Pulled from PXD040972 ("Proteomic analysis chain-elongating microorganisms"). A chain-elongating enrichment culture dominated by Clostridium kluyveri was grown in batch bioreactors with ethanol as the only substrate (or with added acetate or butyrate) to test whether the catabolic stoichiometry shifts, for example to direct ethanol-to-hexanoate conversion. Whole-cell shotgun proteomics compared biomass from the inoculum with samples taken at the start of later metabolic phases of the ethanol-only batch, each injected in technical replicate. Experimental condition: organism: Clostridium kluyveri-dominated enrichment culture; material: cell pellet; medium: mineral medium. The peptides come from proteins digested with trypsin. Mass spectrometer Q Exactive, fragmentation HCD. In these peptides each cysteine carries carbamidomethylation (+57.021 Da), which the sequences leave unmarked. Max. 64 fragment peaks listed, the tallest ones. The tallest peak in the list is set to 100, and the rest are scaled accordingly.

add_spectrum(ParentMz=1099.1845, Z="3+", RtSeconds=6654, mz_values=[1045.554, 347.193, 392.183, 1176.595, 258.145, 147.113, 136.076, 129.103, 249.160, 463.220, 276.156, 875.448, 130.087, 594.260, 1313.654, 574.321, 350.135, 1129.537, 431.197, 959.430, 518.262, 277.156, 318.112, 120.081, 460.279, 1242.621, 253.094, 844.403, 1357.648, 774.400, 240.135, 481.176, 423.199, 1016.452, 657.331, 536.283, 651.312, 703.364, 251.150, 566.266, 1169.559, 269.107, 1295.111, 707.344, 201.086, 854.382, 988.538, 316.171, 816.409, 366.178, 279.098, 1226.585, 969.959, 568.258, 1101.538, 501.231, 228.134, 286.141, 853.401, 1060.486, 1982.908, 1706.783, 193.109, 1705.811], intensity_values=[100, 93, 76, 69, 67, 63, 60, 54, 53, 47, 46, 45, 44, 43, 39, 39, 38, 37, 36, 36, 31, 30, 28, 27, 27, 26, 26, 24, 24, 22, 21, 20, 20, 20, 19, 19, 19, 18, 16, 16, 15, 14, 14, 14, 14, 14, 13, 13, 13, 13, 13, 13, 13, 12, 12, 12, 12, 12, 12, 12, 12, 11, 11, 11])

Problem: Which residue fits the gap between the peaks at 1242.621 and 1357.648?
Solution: The spacing of 115.027 matches aspartate (D), whose residue mass is 115.027.

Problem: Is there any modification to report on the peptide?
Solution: None to report.

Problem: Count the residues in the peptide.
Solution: The peptide is 29 residues long.

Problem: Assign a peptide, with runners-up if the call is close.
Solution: IYDAMLHDGLIDSFNNYHMGITAENIAEK (99%)

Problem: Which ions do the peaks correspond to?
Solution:
120.081: immonium F
129.103: y1-H2O
130.087: y1-NH3
136.076: immonium Y
147.113: y1
201.086: int AE
228.134: int NI
249.160: a2
251.150: int LH
253.094: int HD
258.145: y2-H2O
269.107: int HM
276.156: y2
277.156: b2
279.098: int YD
286.141: int DGL
316.171: int AML
318.112: int DAM
347.193: y3
350.135: int YDA
366.178: int LHD
392.183: b3
423.199: int LHDG
431.197: int DAML
460.279: y4
463.220: b4
481.176: int YDAM
566.266: a5
574.321: y5
594.260: b5
657.331: y12++
703.364: y6
707.344: b6
774.400: y7
816.409: a7
844.403: b7
853.401: b15++
875.448: y8
959.430: b8
969.959: y17++
988.538: y9
1016.452: b9
1045.554: y10
1060.486: b18++
1101.538: a10
1129.537: b10
1176.595: y11
1226.585: y22++
1242.621: b11
1295.111: y23++
1313.654: y12
1357.648: b12
1982.908: b17

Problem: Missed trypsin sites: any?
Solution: Missed cleavages: none.

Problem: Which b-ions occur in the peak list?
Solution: b2, b3, b4, b5, b6, b7, b8, b9, b10, b11, b12, b15, b17 and b18.